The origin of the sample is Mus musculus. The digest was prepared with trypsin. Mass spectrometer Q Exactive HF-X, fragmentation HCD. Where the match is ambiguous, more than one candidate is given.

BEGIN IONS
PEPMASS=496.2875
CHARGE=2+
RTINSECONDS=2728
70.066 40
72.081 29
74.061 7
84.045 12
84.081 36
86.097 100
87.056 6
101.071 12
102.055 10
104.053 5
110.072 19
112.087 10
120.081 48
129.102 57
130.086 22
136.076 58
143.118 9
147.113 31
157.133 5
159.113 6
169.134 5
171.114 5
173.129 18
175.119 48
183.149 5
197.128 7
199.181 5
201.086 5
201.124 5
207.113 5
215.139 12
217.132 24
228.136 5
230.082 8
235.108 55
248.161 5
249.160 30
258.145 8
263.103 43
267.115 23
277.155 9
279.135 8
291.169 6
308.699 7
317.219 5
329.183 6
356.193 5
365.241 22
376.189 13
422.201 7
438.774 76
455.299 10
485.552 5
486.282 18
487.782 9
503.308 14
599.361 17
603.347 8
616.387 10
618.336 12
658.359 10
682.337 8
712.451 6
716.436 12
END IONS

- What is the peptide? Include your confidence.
  DFLLTARR (0.98)

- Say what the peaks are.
  175.119 (y1), 503.308 (y4), 616.387 (y5), 308.699 (y5++), 365.241 (y6++), 438.774 (y7++), 263.103 (b2), 376.189 (b3), 486.282 (y4-NH3), 599.361 (y5-NH3), 712.451 (y6-NH3), 235.108 (a2), 487.782 (precursor-NH3++), 197.128 (int(LT-H2O)), 215.139 (int(LT)), 74.061 (imm T), 86.097 (imm L/I), 112.087 (imm R-NH3), 120.081 (imm F)